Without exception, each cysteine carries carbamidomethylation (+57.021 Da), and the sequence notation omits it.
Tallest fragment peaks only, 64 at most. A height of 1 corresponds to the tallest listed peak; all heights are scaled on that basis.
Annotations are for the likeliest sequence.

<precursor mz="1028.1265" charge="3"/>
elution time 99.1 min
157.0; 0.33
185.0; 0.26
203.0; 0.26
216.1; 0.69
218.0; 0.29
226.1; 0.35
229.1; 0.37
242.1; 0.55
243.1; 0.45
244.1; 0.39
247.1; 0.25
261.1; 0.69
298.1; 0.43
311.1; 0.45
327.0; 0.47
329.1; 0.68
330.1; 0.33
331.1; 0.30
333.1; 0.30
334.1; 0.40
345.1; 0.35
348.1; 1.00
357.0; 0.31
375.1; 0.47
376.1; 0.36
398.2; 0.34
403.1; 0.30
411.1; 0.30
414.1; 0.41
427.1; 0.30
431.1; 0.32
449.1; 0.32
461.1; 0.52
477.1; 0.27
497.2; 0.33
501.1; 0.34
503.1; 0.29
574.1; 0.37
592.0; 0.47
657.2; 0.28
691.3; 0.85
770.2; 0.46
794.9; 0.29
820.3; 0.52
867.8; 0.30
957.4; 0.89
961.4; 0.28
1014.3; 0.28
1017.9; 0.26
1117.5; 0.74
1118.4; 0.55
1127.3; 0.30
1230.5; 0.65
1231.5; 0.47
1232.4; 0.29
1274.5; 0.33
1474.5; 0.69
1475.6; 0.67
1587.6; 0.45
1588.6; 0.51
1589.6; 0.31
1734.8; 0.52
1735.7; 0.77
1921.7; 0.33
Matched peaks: 261.1 y2+; 348.1 y3+; 461.1 y4+; 691.3 y6+; 820.3 y7+; 957.4 y8+; 1117.5 y9+; 1230.5 y10+; 1474.5 y12+; 1587.6 y13+; 1734.8 y14+; 867.8 y14++; 961.4 y16++; 1017.9 y17++; 203.0 b2+; 375.1 b4+; 592.0 b6+; 185.0 b2-H2O+; 357.0 b4-H2O+; 414.1 b5-H2O+; 574.1 b6-H2O+; 1118.4 y9+ 13C; 1231.5 y10+ 13C; 1475.6 y12+ 13C; 1588.6 y13+ 13C
Candidate sequences:
1) N(+0.98)SGDGCLESQLSVFLDEICHETELSNK 90%
PTMs: deamidation on N1
Calculated monoisotopic mass: 3081.3543 Da
Error: +1.1 ppm
Share of listed intensity explained: 48%
Order taken from the database: N1-S2, G3-D4, G5-C6, L7-Q10, S12-V13, D16-E17, T22-E23, N26-K27

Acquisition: The digest was prepared with trypsin. Fragmentation by HCD. Low-resolution MS/MS; allow 0.5 m/z on fragment masses.